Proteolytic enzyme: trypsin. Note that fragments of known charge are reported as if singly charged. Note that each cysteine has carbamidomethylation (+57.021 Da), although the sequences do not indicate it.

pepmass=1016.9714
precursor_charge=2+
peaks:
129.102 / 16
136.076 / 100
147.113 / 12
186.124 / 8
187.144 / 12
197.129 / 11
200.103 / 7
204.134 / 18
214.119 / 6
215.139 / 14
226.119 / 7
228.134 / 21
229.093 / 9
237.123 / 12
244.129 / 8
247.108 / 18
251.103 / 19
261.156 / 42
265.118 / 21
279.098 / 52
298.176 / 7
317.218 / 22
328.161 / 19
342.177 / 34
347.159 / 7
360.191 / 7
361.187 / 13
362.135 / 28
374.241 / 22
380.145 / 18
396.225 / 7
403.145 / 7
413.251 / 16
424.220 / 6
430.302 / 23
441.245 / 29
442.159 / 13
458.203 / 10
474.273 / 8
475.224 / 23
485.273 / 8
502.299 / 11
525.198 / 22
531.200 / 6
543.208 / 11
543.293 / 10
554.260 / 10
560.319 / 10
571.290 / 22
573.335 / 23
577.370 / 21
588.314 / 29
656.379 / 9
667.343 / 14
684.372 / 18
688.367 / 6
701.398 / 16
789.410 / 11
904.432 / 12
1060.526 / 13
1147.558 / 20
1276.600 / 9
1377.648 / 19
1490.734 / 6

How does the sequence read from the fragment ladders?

The precursor at m/z 1016.9714 with charge 2+ has a neutral mass of 2031.928 Da.

Series: y; read from: C-terminus; start: water plus a proton (19.018):
y1 147.113: +128.095 = K
y2 261.156: +114.043 = N
y3 374.241: +113.085 = L/I
y4 502.299: +128.058 = Q
y5 573.335: +71.036 = A
y6 688.367: +115.032 = D
y7 789.410: +101.043 = T
y8 904.432: +115.022 = D
y ion 1060.526: +156.094 = a gap consistent with R, or G + V
y ion 1147.558: +87.032 = S
y ion 1276.600: +129.042 = E
y ion 1377.648: +101.048 = T
y ion 1490.734: +113.086 = L/I
Interval from the last y ion to the full peptide (MH+): 542.20 = a gap, not read here

b series, read from the N-terminus, beginning at a proton (1.007):
b2 279.098: +278.091 = a gap consistent with D + Y, or F + M, or M + M(+15.99)
b3 442.159: +163.061 = Y
b4 543.208: +101.049 = T

These steps get as far as [278.091]YTLTES[156.094]DTDAQLNK, leaving the gaps open. Leu and Ile weigh the same, so both are written L.

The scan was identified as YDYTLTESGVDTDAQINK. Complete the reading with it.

YD accounts for the 278.091 gap (calc. 278.090).
GV accounts for the 156.094 gap (calc. 156.090).
The whole peptide comes to 2031.927 Da, against 2031.928 measured.

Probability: 99%
Fragment matches:
147.113  y1+
261.156  y2+
374.241  y3+
502.299  y4+
573.335  y5+
688.367  y6+
789.410  y7+
904.432  y8+
1060.526  y10+
1147.558  y11+
1276.600  y12+
1377.648  y13+
1490.734  y14+
279.098  b2+
442.159  b3+
543.208  b4+
129.102  y1-H2O+
244.129  y2-NH3+
485.273  y4-NH3+
525.198  b4-H2O+
251.103  a2+
187.144  int TL-CO
197.129  int TL-H2O
200.103  int AQ
215.139  int TL
228.134  int IN
237.123  int YT-CO
247.108  int YT-H2O
265.118  int YT
362.135  int DYT-H2O
380.145  int DYT
403.145  int DTDA
136.076  Y immonium